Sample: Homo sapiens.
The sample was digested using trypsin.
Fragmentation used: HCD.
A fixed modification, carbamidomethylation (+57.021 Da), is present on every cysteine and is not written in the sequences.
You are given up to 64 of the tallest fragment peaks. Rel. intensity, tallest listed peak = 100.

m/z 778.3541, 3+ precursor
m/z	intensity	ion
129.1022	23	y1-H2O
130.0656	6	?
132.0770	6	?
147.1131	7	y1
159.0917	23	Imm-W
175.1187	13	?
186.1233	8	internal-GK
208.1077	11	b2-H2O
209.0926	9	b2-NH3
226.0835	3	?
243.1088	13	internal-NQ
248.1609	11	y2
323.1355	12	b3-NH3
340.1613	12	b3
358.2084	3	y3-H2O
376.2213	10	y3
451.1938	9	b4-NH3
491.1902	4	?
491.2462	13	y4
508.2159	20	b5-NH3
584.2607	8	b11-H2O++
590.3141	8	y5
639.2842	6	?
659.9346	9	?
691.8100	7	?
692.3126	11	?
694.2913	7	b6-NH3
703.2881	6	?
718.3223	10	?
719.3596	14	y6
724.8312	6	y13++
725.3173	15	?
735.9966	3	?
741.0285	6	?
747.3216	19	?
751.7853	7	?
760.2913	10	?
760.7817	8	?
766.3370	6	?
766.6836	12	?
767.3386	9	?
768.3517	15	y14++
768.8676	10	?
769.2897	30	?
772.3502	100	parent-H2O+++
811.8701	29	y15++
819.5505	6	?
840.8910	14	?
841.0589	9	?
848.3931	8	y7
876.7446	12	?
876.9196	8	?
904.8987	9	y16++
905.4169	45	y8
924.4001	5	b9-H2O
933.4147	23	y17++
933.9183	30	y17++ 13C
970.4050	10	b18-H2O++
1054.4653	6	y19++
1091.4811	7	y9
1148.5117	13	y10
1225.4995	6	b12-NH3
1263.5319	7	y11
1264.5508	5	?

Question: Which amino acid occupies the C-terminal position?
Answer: K = lysine.

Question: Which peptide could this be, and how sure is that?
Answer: {"QPNQGWSSGKN(+0.98)GWGEEVDQTK": "very high, 99%"}

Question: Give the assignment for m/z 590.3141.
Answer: The peak at m/z 590.3141 is the ion y5, which here means the last 5 residues (VDQTK), charge 1+.

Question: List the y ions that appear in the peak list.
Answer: y1, y2, y3, y4, y5, y6, y7, y8, y9, y10, y11, y13, y14, y15, y16, y17 and y19.

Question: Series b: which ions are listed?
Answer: b3.

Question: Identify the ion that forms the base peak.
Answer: The signal at m/z 772.3502 is annotated parent-H2O+++: the whole peptide after loss of water.